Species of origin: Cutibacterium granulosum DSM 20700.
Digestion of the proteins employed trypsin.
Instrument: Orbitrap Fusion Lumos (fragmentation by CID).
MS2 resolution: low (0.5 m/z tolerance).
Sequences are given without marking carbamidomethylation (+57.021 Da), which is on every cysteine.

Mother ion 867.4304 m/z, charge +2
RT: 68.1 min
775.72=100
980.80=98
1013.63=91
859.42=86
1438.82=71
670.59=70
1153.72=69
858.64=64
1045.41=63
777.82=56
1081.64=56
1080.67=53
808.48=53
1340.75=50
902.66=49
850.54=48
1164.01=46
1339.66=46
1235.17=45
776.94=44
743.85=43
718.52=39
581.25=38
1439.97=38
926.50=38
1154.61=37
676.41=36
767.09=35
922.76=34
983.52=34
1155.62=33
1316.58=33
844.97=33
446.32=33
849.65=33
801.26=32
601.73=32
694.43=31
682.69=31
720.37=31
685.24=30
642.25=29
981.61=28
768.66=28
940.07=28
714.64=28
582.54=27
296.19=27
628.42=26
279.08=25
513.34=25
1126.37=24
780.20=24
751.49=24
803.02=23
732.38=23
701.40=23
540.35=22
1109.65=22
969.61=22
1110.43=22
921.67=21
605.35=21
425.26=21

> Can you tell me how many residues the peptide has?
Peptide length = 16 residues.

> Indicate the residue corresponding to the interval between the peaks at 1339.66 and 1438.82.
Gap: 99.16 | Match: valine (V) | Residue mass: 99.07

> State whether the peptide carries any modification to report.
No modifications to list.

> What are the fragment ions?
{"y2-NH3": 279.08, "y2": 296.19, "y4": 581.25, "y5-H2O or b7-H2O": 676.41, "y5 or b7": 694.43, "y6": 751.49, "y7": 808.48, "p-H2O++": 858.64, "b9": 926.50, "b10": 983.52, "b12": 1153.72, "b12 M+1": 1154.61, "b13": 1339.66, "b14": 1438.82, "b14 M+1": 1439.97}

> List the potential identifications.
IAPGAHFTMGGLWVNY (very strong, 99%)

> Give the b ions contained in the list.
b9, b10, b12, b13 and b14.

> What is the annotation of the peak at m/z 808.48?
Peak m/z 808.48 -> y7: the last 7 residues (GGLWVNY), charge 1+.

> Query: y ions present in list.
y2, y4, y6 and y7.

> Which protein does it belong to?
Succinate dehydrogenase (sdhA, A0A9X5LTU8), residues 409 to 424.